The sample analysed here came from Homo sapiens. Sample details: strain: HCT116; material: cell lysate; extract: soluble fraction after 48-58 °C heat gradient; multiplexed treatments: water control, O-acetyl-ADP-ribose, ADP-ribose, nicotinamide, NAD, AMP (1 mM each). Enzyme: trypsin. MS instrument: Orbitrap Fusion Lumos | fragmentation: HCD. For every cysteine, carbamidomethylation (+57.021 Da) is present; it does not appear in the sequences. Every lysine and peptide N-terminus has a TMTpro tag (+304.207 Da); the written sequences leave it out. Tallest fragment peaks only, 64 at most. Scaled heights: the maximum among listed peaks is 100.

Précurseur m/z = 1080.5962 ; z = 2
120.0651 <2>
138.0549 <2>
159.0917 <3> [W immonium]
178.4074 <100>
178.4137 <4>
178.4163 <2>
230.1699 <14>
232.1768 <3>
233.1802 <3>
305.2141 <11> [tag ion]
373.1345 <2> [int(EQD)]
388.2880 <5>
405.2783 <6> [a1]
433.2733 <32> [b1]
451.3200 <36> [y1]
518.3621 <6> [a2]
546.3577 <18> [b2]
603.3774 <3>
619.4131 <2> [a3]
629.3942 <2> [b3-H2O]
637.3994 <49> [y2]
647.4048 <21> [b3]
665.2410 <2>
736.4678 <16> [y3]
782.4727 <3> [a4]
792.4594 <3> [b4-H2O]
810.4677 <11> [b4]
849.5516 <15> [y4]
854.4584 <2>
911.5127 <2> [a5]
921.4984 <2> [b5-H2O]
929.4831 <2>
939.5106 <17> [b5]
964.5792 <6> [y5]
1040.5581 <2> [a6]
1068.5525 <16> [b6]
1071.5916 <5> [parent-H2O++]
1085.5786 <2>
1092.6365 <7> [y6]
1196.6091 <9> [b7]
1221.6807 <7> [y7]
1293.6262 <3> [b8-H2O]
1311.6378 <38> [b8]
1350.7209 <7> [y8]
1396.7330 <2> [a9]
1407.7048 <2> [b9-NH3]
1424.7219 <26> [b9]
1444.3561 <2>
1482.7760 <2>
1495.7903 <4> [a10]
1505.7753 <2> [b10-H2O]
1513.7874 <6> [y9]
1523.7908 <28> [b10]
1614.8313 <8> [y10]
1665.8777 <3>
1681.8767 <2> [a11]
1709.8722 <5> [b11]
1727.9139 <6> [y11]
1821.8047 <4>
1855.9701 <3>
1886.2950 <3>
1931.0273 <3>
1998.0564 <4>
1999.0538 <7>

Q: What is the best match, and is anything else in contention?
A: QLTYEEQDLVWK
Chance of being right: 0.99
Other candidates: none close

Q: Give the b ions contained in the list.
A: b1, b2, b3, b4, b5, b6, b7, b8, b9, b10 and b11.

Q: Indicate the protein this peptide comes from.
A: Phosphatidylinositol 3-kinase catalytic subunit type 3 (PIK3C3, Q8NEB9), residues 307 to 318.

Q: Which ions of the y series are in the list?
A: y1, y2, y3, y4, y5, y6, y7, y8, y9, y10 and y11.